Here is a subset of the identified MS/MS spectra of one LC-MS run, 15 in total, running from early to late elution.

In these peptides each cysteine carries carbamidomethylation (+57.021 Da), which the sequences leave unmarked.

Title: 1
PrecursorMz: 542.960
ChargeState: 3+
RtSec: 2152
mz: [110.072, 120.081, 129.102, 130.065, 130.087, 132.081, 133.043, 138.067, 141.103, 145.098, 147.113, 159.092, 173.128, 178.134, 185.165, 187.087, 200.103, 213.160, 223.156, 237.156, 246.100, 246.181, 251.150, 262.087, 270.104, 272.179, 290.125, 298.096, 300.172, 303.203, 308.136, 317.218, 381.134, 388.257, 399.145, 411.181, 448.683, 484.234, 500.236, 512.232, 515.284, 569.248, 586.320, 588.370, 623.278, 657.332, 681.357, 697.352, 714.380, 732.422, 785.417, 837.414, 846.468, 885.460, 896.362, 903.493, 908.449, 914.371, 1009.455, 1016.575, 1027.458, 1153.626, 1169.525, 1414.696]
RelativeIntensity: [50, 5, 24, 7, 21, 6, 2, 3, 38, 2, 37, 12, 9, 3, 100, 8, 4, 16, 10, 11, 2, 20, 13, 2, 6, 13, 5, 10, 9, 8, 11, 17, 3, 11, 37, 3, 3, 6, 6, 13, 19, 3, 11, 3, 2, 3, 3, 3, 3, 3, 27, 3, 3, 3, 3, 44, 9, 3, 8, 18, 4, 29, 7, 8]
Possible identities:
1) VITCHLGNGSSLAAVK, probability 0.99
Mods: only the fixed ones
Explained intensity: 65%
Peak labels:
147.113 y1 +K
246.181 y2 +V
317.218 y3 +A
388.257 y4 +A
588.370 y6 +SL
732.422 y8 +GS
846.468 y9 +N
903.493 y10 +G
1016.575 y11 +L
1153.626 y12 +H
657.332 y13(2+) +C
1414.696 y14 +T
213.160 b2 +VI
129.102 y1-H2O
130.087 y1-NH3
185.165 a2
223.156 internal-HL-CO
251.150 internal-HL
262.087 internal-TC
270.104 internal-CH-CO
298.096 internal-CH
381.134 internal-TCH-H2O
399.145 internal-TCH
411.181 internal-CHL
512.232 internal-ITCH
110.072 immonium H
133.043 immonium C(cam)
Probable co-eluting peptide: LWAQAPDGVK (2+, m/z 542.79): b2 300.172, y3 303.203, y5 515.284, y6 586.320, y7 714.380, y8 785.417

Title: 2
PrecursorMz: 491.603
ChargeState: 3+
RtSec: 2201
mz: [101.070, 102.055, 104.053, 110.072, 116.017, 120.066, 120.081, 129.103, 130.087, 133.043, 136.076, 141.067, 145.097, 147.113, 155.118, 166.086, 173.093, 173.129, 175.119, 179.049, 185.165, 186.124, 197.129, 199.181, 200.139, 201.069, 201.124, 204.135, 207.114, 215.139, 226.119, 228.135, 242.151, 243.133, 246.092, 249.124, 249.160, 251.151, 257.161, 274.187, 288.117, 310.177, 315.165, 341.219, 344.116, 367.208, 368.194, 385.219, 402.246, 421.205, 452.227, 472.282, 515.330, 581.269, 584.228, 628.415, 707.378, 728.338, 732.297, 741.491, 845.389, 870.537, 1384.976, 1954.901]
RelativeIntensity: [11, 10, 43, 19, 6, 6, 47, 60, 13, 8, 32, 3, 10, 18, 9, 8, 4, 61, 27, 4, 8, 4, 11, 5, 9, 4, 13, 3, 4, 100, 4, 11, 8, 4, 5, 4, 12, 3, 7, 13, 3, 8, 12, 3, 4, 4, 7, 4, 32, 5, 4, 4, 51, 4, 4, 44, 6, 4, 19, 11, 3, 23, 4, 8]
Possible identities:
1) MNNDKEILIQVR, probability 0.99
Mods: none
Explained intensity: 34%
Peak labels:
175.119 y1 +R
274.187 y2 +V
402.246 y3 +Q
515.330 y4 +I
628.415 y5 +L
741.491 y6 +I
870.537 y7 +E
246.092 b2 +MN
732.297 b6
845.389 b7 +I
257.161 y2-NH3
385.219 y3-NH3
341.219 internal-IQV
101.070 immonium Q
102.055 immonium E
104.053 immonium M

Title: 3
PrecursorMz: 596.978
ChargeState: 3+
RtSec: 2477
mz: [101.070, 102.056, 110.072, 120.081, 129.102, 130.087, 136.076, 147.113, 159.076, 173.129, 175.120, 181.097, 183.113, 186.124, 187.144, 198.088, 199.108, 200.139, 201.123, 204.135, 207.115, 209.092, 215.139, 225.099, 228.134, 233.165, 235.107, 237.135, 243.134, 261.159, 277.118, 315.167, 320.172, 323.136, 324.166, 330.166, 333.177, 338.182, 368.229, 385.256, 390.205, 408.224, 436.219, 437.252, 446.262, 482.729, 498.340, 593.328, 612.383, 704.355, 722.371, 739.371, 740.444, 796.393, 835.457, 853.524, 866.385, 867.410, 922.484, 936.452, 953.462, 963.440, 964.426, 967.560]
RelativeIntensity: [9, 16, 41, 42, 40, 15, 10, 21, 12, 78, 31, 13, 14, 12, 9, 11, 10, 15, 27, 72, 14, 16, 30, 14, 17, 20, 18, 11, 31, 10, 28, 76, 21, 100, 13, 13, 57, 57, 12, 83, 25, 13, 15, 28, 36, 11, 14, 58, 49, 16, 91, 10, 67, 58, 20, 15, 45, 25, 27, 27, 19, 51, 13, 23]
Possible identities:
1) ISHVSTGGGASLEFIEGK, probability 0.99
Mods: none
Explained intensity: 62%
Peak labels:
147.113 y1 +K
204.135 y2 +G
333.177 y3 +E
446.262 y4 +I
593.328 y5 +F
722.371 y6 +E
835.457 y7 +L
922.484 y8 +S
201.123 b2 +IS
338.182 b3 +H
437.252 b4 +V
739.371 b8
796.393 b9 +G
129.102 y1-H2O
130.087 y1-NH3
186.124 y2-H2O
315.167 y3-H2O
704.355 y6-H2O
183.113 b2-H2O
320.172 b3-H2O
936.452 b11-H2O
173.129 a2
159.076 internal-TG
215.139 internal-LE-CO
225.099 internal-SH
233.165 internal-FI-CO
237.135 internal-HV
243.134 internal-LE
261.159 internal-FI
277.118 internal-EF
324.166 internal-SHV
330.166 internal-SLE
390.205 internal-LEF
102.056 immonium E
110.072 immonium H
120.081 immonium F
Probable co-eluting peptide: EPNLQNIPIR (2+, m/z 597.34): y1 175.120, y3 385.256, y4 498.340, y5 612.383, y6 740.444, y7 853.524

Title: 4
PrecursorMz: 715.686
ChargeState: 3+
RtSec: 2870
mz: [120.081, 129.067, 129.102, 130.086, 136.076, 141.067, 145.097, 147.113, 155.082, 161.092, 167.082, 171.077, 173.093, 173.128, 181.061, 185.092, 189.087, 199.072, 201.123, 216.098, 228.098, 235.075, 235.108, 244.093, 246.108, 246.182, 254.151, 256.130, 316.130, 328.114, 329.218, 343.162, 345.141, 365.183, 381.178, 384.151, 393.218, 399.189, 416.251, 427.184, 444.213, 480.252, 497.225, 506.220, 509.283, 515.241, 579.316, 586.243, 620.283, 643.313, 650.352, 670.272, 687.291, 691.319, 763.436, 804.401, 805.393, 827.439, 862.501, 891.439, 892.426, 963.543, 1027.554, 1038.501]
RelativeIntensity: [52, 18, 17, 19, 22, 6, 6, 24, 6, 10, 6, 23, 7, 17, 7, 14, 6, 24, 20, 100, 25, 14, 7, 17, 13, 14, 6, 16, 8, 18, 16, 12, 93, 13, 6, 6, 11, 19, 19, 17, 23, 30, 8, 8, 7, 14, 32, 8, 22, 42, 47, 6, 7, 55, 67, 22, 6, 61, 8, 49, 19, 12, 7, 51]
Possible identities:
1) TNEVAGDGTTTATVLAYSM(ox)VK, probability 0.99
Mods: oxidation on M19
Explained intensity: 63%
Peak labels:
147.113 y1 +K
246.182 y2 +V
393.218 y3 +M(ox)
480.252 y4 +S
643.313 y5 +Y
827.439 y7 +LA
1027.554 y9 +TV
216.098 b2 +TN
345.141 b3 +E
444.213 b4 +V
515.241 b5 +A
687.291 b7 +GD
129.102 y1-H2O
130.086 y1-NH3
329.218 y3-CH4SO
416.251 y4-CH4SO
579.316 y5-CH4SO
650.352 y6-CH4SO
763.436 y7-CH4SO
862.501 y8-CH4SO
199.072 b2-NH3
328.114 b3-NH3
427.184 b4-NH3
670.272 b7-NH3
129.067 internal-AG
145.097 internal-TA-CO
155.082 internal-TA-H2O
173.093 internal-TA
173.128 internal-TV-CO
201.123 internal-TV
235.075 internal-SM(ox)
235.108 internal-AY
244.093 internal-NE
343.162 internal-NEV
136.076 immonium Y
Probable co-eluting peptide: STGFFSIASTCPR (2+, m/z 715.84): b2 189.087, b3 246.108, y5 620.283, y6 691.319, y7 804.401, y8 891.439, y9 1038.501

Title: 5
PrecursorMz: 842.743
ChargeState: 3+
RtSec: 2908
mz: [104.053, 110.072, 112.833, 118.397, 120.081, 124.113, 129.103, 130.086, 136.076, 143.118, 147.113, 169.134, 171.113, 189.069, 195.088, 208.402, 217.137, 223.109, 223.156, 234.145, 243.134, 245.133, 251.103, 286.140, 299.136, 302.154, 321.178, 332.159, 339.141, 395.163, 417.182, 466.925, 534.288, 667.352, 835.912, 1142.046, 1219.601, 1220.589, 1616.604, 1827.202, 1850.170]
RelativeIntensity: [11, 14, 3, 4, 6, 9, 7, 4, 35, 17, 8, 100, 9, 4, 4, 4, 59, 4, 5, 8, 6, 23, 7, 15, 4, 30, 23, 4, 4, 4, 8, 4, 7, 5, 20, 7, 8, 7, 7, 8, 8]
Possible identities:
1) LMGLDYYSGGHLTHGYVQNVSSK, probability 0.90
Mods: none
Explained intensity: 63%
Peak labels:
147.113 y1 +K
234.145 y2 +S
321.178 y3 +S
534.288 y5 +NV
1219.601 y11
835.912 y16(2+)
245.133 b2 +LM
302.154 b3 +G
129.103 y1-H2O
130.086 y1-NH3
217.137 a2
143.118 internal-GL-CO
171.113 internal-GL
189.069 internal-MG
195.088 internal-GH
223.109 internal-YS-CO
251.103 internal-YS
286.140 internal-GLD
339.141 internal-SGGH
417.182 internal-MGLD
104.053 immonium M
110.072 immonium H
136.076 immonium Y

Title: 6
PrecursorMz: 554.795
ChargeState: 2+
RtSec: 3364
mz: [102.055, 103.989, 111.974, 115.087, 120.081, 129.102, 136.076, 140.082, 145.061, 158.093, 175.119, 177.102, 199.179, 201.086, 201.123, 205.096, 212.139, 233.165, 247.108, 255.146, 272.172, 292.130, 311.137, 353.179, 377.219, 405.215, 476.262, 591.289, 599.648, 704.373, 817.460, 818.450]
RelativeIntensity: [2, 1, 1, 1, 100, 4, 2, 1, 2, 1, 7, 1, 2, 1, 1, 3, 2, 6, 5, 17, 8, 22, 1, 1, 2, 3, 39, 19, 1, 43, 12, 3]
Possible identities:
1) SGFILDGFPR, probability 0.99
Mods: none
Explained intensity: 89%
Peak labels:
175.119 y1 +R
272.172 y2 +P
476.262 y4 +GF
591.289 y5 +D
704.373 y6 +L
817.460 y7 +I
145.061 b2 +SG
292.130 b3 +F
405.215 b4 +I
158.093 y1-NH3
255.146 y2-NH3
377.219 a4
177.102 internal-GF-CO
205.096 internal-GF
120.081 immonium F

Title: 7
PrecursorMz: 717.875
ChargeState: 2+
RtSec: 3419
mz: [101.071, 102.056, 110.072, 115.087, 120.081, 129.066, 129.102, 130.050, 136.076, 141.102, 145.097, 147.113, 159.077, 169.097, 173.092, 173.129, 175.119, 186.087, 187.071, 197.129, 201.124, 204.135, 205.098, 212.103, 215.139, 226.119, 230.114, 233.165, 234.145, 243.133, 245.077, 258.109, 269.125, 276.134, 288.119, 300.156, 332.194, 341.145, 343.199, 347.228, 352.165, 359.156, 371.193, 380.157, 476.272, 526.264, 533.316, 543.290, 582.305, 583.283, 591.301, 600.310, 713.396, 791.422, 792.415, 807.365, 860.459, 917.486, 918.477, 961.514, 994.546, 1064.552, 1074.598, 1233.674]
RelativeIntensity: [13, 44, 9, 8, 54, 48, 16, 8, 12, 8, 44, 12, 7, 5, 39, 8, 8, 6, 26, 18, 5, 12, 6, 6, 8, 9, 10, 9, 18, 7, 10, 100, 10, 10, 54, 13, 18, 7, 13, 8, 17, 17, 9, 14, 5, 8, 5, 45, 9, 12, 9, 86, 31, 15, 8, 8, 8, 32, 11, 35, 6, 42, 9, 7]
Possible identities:
1) AGEIFGFLGPNGAGK, probability 0.99
Mods: none
Explained intensity: 61%
Peak labels:
147.113 y1 +K
204.135 y2 +G
332.194 y4 +GA
543.290 y6 +PN
600.310 y7 +G
713.396 y8 +L
860.459 y9 +F
917.486 y10 +G
1064.552 y11 +F
129.066 b2 +AG
258.109 b3 +E
371.193 b4 +I
129.102 y1-H2O
526.264 y6-NH3
583.283 y7-NH3
101.071 a2
230.114 a3
343.199 a4
159.077 internal-GE-CO
186.087 internal-GAG
187.071 internal-GE
205.098 internal-FG
212.103 internal-PN
215.139 internal-EI-CO
243.133 internal-EI
269.125 internal-GPN
300.156 internal-GEI
352.165 internal-FGF
102.056 immonium E
120.081 immonium F
Probable co-eluting peptide: TADALGLSLDELSK (2+, m/z 716.88): b2 173.092, y2 234.145, b3 288.119, y3 347.228, b4 359.156, y4 476.272, y5 591.301

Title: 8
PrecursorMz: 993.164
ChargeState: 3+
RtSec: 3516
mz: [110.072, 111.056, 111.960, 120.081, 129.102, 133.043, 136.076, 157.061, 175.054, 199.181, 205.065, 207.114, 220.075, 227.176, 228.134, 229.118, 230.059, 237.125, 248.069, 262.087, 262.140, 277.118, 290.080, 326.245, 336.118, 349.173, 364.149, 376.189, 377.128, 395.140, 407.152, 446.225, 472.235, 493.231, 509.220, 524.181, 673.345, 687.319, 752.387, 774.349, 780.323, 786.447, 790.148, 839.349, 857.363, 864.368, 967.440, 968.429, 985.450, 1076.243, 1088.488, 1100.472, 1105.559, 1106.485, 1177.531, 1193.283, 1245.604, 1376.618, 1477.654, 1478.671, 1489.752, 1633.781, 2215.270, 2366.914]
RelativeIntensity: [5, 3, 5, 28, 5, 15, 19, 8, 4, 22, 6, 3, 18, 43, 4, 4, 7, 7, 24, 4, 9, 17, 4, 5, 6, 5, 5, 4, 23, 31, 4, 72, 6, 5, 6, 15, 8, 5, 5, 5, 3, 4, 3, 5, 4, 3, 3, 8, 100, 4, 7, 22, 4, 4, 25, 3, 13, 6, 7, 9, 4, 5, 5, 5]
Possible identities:
1) ILVPDSAHGTNPASAAMVGCEIINIPSDK, probability 0.90
Mods: only the fixed ones
Explained intensity: 29%
Peak labels:
262.140 y2 +DK
349.173 y3 +S
446.225 y4 +P
673.345 y6 +NI
786.447 y7 +I
1245.604 y11
227.176 b2 +IL
326.245 b3 +V
1105.559 b11
1633.781 b17
129.102 y1-H2O
199.181 a2
110.072 immonium H
133.043 immonium C(cam)
Probable co-eluting peptide: CSFEVAGYDLGM(ox)GVTYLDPNSSQMGHK (3+, m/z 993.77): b2 248.069, b3 395.140, y4 472.235, b4 524.181, y9 985.450, y12 1376.618

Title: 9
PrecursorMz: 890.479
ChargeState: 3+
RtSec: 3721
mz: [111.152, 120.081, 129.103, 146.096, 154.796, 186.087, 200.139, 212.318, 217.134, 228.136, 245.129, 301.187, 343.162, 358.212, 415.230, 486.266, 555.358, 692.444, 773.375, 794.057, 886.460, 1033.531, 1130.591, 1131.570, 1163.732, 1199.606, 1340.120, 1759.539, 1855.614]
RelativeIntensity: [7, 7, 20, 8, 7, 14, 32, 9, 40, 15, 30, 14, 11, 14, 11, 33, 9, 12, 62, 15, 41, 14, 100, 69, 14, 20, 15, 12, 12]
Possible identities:
1) AKIELSSVANADINLPFITADANGPK, probability 0.90
Mods: none
Explained intensity: 70%
Peak labels:
301.187 y3 +GPK
415.230 y4 +N
486.266 y5 +A
773.375 y8 +TAD
886.460 y9 +I
1033.531 y10 +F
1130.591 y11 +P
200.139 b2 +AK
555.358 b5 +IEL
129.103 y1-H2O
186.087 internal-AN
217.134 internal-PF-CO
228.136 internal-IN
245.129 internal-PF
343.162 internal-DIN
358.212 internal-LPF
120.081 immonium F

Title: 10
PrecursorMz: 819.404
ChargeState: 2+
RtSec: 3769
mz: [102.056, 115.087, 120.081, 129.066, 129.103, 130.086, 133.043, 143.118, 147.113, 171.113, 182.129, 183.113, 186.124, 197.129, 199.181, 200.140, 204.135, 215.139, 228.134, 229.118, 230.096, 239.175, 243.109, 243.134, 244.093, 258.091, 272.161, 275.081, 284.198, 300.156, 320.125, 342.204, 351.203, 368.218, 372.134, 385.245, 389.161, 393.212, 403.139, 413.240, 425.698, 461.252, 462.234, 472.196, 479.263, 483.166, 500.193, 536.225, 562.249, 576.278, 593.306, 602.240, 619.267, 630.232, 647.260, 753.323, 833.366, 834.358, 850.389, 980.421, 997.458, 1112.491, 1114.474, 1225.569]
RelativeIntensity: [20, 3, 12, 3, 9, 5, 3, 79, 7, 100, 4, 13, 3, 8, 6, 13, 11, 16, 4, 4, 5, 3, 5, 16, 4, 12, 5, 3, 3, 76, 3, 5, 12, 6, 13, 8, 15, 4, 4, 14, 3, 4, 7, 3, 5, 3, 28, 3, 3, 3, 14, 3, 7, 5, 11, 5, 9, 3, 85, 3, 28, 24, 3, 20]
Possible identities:
1) GLEILDFPCNQFGK, probability 0.99
Mods: only the fixed ones
Explained intensity: 84%
Peak labels:
147.113 y1 +K
204.135 y2 +G
351.203 y3 +F
479.263 y4 +Q
593.306 y5 +N
850.389 y7 +PC
425.698 y7(2+)
997.458 y8 +F
1112.491 y9 +D
1225.569 y10 +L
171.113 b2 +GL
300.156 b3 +E
413.240 b4 +I
129.103 y1-H2O
130.086 y1-NH3
186.124 y2-H2O
461.252 y4-H2O
462.234 y4-NH3
576.278 y5-NH3
833.366 y7-NH3
143.118 a2
272.161 a3
385.245 a4
215.139 internal-LE-CO
229.118 internal-LD
230.096 internal-PC-CO
243.109 internal-NQ
243.134 internal-LE
258.091 internal-PC
275.081 internal-CN
342.204 internal-ILD
372.134 internal-PCN
403.139 internal-CNQ
500.193 internal-PCNQ
647.260 internal-PCNQF
102.056 immonium E
120.081 immonium F
133.043 immonium C(cam)

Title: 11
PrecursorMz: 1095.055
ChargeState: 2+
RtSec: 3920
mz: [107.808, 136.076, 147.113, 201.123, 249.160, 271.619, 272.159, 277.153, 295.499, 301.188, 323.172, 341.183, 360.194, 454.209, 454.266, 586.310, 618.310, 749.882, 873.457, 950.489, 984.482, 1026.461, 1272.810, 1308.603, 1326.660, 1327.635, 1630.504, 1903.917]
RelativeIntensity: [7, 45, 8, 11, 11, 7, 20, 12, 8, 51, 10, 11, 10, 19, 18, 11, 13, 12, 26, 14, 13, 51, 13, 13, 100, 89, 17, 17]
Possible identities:
1) TGLYDISLPPMQPGSSIMPGK, probability 0.90
Mods: none
Explained intensity: 47%
Peak labels:
147.113 y1 +K
301.188 y3 +PG
873.457 y9
1326.660 y13
272.159 b3 +TGL
984.482 y10-NH3
201.123 internal-IS
249.160 internal-LY-CO
277.153 internal-LY
136.076 immonium Y

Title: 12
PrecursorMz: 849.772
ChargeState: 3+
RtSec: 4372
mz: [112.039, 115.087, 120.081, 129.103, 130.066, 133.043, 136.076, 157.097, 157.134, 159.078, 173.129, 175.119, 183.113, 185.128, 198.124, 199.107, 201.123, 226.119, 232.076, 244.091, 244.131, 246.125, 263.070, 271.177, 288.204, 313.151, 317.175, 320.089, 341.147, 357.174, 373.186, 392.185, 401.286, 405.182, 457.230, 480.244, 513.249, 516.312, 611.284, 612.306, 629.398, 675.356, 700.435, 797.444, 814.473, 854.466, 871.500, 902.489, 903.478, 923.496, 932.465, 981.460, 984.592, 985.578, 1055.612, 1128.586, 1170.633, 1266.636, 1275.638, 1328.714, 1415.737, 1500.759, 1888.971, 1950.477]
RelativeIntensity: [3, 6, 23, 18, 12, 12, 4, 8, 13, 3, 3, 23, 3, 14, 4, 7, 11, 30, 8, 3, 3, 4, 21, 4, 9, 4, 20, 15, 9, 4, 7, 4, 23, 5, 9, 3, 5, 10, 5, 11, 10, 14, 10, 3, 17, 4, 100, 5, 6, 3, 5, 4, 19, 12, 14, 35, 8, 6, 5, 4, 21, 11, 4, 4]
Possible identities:
1) GVSWTVVTACASGTDALGNALDIIR, probability 0.99
Mods: only the fixed ones
Explained intensity: 57%
Peak labels:
175.119 y1 +R
288.204 y2 +I
401.286 y3 +I
516.312 y4 +D
629.398 y5 +L
700.435 y6 +A
814.473 y7 +N
871.500 y8 +G
984.592 y9 +L
1055.612 y10 +A
1170.633 y11 +D
1328.714 y13 +GT
1415.737 y14 +S
157.097 b2 +GV
244.131 b3 +S
271.177 y2-NH3
797.444 y7-NH3
854.466 y8-NH3
226.119 b3-H2O
513.249 b5-H2O
612.306 b6-H2O
129.103 a2
159.078 internal-AS
173.129 internal-TV-CO
183.113 internal-TV-H2O
201.123 internal-TV
232.076 internal-AC
357.174 internal-DALG
373.186 internal-VSW
133.043 immonium C(cam)
Probable co-eluting peptide: AIVEYINEIPQFPENIMQIQR (3+, m/z 849.11): b2 185.128, y5 675.356, y7 902.489, y9 1128.586, y12 1500.759

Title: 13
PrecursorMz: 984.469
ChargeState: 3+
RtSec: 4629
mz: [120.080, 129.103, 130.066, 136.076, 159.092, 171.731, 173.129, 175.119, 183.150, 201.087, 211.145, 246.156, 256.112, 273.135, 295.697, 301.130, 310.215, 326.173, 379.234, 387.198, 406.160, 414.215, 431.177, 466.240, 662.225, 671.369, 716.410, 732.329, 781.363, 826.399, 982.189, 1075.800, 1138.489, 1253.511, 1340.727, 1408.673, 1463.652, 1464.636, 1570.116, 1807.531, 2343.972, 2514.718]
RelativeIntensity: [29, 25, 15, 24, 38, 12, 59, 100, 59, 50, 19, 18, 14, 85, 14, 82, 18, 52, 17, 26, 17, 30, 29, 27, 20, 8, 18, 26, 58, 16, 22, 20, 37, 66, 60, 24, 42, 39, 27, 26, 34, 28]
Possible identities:
1) NWIASYPIVSIEDPLDQNDWEGYAR, probability 0.90
Mods: none
Explained intensity: 55%
Peak labels:
175.119 y1 +R
246.156 y2 +A
466.240 y4 +GY
781.363 y6 +WE
1138.489 y9 +QND
1253.511 y10 +D
1463.652 y12 +PL
732.329 y12(2+)
301.130 b2 +NW
414.215 b3 +I
273.135 a2
183.150 internal-PI-CO
211.145 internal-PI
310.215 internal-PIV
326.173 internal-DPL
136.076 immonium Y
159.092 immonium W

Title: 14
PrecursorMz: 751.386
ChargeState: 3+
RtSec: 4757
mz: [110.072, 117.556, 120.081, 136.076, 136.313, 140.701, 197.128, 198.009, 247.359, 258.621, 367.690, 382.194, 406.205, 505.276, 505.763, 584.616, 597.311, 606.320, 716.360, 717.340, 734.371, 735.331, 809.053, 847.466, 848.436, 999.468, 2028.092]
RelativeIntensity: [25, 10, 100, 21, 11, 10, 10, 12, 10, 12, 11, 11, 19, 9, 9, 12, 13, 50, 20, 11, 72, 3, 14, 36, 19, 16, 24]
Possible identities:
1) QLEIMHIYETFIQTVSSGR, probability 0.90
Mods: none
Explained intensity: 73%
Peak labels:
406.205 y4
505.276 y5 +V
606.320 y6 +T
734.371 y7 +Q
367.690 y7(2+)
847.466 y8 +I
716.360 y7-H2O
717.340 y7-NH3
597.311 b5-H2O
848.436 b7-NH3
505.763 b8-H2O(2+)
110.072 immonium H
120.081 immonium F
136.076 immonium Y

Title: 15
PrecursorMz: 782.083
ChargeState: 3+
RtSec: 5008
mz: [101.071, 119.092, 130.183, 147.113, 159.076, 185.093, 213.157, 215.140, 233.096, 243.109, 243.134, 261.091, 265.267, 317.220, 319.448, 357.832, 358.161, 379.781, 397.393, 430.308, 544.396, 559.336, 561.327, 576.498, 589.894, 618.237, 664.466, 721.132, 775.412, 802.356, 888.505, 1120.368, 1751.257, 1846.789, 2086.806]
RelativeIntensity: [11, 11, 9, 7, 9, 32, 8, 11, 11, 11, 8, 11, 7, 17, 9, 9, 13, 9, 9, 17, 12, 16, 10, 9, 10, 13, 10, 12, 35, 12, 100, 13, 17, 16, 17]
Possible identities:
1) EMLEDIAVLTGGQVISEELGLK, probability 0.90
Mods: none
Explained intensity: 57%
Peak labels:
147.113 y1 +K
317.220 y3 +GL
430.308 y4 +L
559.336 y5 +E
775.412 y7 +SE
888.505 y8 +I
261.091 b2 +EM
618.237 b5 +LED
802.356 b7 +IA
233.096 a2
159.076 internal-TG
215.140 internal-LT
243.109 internal-GGQ
243.134 internal-LE
358.161 internal-LED
101.071 immonium Q

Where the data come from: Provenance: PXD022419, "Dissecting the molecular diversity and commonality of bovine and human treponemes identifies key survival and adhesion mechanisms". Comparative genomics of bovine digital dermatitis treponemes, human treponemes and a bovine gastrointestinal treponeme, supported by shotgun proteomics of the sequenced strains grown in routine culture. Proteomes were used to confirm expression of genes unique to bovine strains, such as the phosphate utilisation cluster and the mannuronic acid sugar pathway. Conditions of this sample: organism: Treponema pedis; material: cell pellet. The proteins had been digested by trypsin. Spectrometer: Q Exactive.